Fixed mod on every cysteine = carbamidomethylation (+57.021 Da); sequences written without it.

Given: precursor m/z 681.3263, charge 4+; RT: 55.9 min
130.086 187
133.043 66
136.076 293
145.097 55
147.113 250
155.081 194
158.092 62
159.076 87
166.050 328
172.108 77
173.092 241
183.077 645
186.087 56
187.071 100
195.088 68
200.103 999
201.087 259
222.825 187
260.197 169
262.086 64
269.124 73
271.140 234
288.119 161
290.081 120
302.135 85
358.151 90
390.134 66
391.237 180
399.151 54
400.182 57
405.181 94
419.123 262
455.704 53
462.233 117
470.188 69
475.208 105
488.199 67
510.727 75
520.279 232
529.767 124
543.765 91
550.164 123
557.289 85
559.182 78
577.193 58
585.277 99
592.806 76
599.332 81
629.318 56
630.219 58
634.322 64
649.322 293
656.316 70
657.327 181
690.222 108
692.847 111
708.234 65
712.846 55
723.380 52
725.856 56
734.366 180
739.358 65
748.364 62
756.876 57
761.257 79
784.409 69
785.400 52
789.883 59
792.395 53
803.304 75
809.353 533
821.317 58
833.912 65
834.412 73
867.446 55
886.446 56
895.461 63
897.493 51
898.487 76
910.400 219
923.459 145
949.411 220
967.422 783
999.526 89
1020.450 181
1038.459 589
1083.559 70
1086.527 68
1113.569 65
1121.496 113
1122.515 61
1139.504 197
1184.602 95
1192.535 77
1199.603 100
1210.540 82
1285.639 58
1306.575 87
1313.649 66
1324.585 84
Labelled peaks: b2 = 200.103, y8 = 967.422, b2-NH3 = 183.077, y9 = 1038.459, y6 = 809.353, y5 = 649.322, immonium Y = 136.076, internal-CEE = 419.123, internal-AE = 201.087, y1 = 147.113, internal-AT = 173.092, b3 = 271.140, y4 = 520.279, y8-H2O = 949.411, y7 = 910.400, y10 = 1139.504, internal-AT-H2O = 155.081, y1-NH3 = 130.086, y9-H2O = 1020.450, y3 = 391.237, y2 = 260.197, internal-ETG = 288.119, internal-CEEM = 550.164, internal-CE = 290.081, internal-YLNA = 462.233, y10-H2O = 1121.496, y8-H2O^2 = 475.208, internal-GE = 187.071, y6^2 = 405.181, internal-GHY = 358.151, y12-H2O = 1306.575, internal-TG = 159.076, internal-AET = 302.135, y12 = 1324.585, y11 = 1210.540, y11-H2O = 1192.535, a2 = 172.108, y9-H2O^2 = 510.727, b16-NH3^2 = 834.412, internal-GH = 195.088, internal-EEM = 390.134, immonium C(cam) = 133.043, b16-H2O^2 = 833.912, internal-TC = 262.086, internal-NA-CO = 158.092, b14-NH3^2 = 748.364, b4 = 400.182, b14^2 = 756.876, internal-NA = 186.087, internal-AT-CO = 145.097, y7^2 = 455.704, b15^2 = 792.395
Candidates:
* AQAETGEIKGHYLNATAGTCEEMIK | 99%
Modifications: only the fixed ones; Elemental formula: C114H184N32O41S2; Mass error: +0.8 ppm; Intensity explained: 70%; Bonds covered: 15 of 24; Stretches of unproven order: A1-Q2, T5-L13

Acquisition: The origin of the sample is Cajanus cajan. Sample details: material: leaf. The enzyme used for digestion was trypsin. Note that the instrument was Q Exactive HF.